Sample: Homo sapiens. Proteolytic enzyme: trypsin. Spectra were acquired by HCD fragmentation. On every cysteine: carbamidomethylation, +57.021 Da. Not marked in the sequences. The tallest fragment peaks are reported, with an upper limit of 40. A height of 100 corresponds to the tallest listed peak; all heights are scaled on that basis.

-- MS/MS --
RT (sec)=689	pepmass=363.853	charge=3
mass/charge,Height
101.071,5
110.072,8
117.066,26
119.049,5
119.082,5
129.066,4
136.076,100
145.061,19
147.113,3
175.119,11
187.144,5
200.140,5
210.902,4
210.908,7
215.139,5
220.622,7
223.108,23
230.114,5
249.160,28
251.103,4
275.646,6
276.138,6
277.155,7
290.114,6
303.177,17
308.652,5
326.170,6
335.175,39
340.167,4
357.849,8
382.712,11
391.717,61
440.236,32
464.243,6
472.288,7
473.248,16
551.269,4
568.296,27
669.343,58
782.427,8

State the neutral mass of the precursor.
1088.537 Da, calculated as (m/z − 1.00728) × 3.

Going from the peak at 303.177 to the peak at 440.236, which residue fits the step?
The gap comes to 137.059. The residue that fits is histidine (H), residue mass 137.059.

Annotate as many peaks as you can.
immonium Q (101.071); immonium H (110.072); a2 (117.066); immonium Y (136.076); b2 (145.061); y1 (175.119); int. LT-CO (187.144); int. LT (215.139); y3++ (220.622); int. SY-CO (223.108); int. TQ (230.114); int. YL-CO (249.160); int. SY (251.103); y4-NH3++ (276.138); int. YL (277.155); b3-H2O (290.114); y2 (303.177); y5-H2O++ (326.170); y5++ (335.175); precursor-H2O+++ (357.849); y6-H2O++ (382.712); y6++ (391.717); y3 (440.236); y7-H2O++ (464.243); y7++ (473.248); y4-NH3 (551.269); y4 (568.296); y5 (669.343); y6 (782.427)

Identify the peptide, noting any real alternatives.
GSYLTQHQR (99%)

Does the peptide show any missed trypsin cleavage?
No site was missed.

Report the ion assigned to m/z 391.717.
Assignment for m/z 391.717: y6++, i.e. the last 6 residues (LTQHQR), charge 2+.

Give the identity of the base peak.
The ion at m/z 136.076 is immonium Y, corresponding to the immonium ion of tyrosine.